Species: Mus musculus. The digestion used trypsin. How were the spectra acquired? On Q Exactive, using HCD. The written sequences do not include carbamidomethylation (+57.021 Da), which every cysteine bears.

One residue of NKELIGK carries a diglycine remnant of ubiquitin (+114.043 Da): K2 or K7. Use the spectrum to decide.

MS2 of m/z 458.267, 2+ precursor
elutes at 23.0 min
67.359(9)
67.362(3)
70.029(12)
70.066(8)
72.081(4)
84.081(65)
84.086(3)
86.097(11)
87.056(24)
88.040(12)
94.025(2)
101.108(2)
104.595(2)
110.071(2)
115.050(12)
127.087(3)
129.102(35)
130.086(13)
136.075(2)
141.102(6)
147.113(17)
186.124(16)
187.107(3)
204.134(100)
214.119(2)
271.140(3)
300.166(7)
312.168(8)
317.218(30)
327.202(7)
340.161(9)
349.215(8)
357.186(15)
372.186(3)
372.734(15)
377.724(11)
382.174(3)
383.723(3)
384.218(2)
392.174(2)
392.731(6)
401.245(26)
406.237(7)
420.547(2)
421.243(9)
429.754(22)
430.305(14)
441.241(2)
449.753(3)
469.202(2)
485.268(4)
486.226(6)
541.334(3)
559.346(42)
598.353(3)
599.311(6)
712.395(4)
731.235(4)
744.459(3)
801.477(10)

With the modification on K2 there is a fit to y2 at 204.134, y3 at 317.218 and y5 at 559.346; with it on K7 there is not. With the modification at K2, the peptide reads NK[GG]ELIGK.

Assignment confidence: 98%
Matched peaks: {"84.081": "imm K-NH3", "86.097": "imm L/I", "87.056": "a1", "101.108": "imm K", "129.102": "y1-H2O", "130.086": "y1-NH3", "147.113": "y1", "186.124": "y2-H2O", "187.107": "y2-NH3", "204.134": "y2", "300.166": "b4 2+", "317.218": "y3", "340.161": "b2-NH3", "357.186": "b2", "372.186": "internal K[GG]E", "392.731": "y6-NH3 2+", "401.245": "y6 2+", "430.305": "y4", "449.753": "prec-NH3 2+", "469.202": "b3-NH3", "485.268": "internal K[GG]EL", "486.226": "b3", "541.334": "y5-H2O", "559.346": "y5", "598.353": "internal K[GG]ELI", "599.311": "b4", "712.395": "b5", "801.477": "y6"}